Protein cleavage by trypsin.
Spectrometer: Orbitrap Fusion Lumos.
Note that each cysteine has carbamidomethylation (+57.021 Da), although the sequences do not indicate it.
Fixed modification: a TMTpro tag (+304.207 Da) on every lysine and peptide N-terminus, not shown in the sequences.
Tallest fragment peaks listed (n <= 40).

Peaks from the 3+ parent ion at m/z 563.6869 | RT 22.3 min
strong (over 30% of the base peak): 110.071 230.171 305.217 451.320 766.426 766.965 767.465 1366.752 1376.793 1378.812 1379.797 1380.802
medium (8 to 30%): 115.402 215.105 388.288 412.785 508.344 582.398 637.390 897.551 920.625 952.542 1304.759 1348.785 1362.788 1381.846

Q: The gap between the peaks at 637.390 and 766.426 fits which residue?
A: Gap of 129.036 observed, consistent with residue mass 129.043 for glutamate (E).

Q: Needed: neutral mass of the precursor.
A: The neutral mass is 1688.039 Da, from (m/z − 1.00728) × 3.

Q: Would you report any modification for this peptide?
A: No modification to report.

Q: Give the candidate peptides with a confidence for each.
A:
1. KSVEEGK | 99%

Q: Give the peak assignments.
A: 305.217 is cleaved tag | 451.320 is y1 | 766.426 is y4 | 952.542 is y6 | 508.344 is y2 | 637.390 is y3 | 412.785 is b2(2+)

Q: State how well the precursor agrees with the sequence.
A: Referenced to the computed m/z of 563.6836, the error is +5.8 ppm.